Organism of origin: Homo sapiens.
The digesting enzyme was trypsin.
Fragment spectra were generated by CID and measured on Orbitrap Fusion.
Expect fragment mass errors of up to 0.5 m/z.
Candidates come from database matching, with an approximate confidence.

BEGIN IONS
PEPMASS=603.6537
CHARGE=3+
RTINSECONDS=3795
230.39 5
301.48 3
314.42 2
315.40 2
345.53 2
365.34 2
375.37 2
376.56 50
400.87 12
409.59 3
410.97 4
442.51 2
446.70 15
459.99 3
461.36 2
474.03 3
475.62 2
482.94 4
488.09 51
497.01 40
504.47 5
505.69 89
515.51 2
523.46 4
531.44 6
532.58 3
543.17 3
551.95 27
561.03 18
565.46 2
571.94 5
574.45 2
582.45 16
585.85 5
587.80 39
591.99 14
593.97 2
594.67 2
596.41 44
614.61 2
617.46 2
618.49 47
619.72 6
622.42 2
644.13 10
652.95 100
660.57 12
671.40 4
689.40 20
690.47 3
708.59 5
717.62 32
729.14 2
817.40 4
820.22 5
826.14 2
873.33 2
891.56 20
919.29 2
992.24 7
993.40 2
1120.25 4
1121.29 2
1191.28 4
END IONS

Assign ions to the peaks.
  376.56 y(1) +K[+229.1629]
  505.69 y(2) +E
  618.49 y(3) +L
  409.59 y(5)++ +QA
  459.99 y(6)++ +T
  531.44 b(3) +[+229.1629]-DSV
  660.57 b(4) +E
  891.56 b(6) +C[+57.0215]A
  446.70 b(6)++
  497.01 b(7)++ +T
  561.03 b(8)++ +Q
  596.41 b(9)++ +A
  652.95 b(10)++ +L
  717.62 b(11)++ +E
  488.09 b(7)-H2O++
  551.95 b(8)-H2O++
  644.13 b(10)-H2O++
  708.59 b(11)-H2O++
  689.40 y(4) or y(10)++

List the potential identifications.
[+229.1629]-DSVEC[+57.0215]ATQALEK[+229.1629]
Assignment confidence: 99%

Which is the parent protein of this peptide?
Dynein light chain 1, cytoplasmic (DYNLL1, P63167), residues 20 to 31.

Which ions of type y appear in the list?
y1, y2, y3, y5 and y6.

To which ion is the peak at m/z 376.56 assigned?
Assignment for m/z 376.56: y(1), i.e. the last residue (K), charge 1+.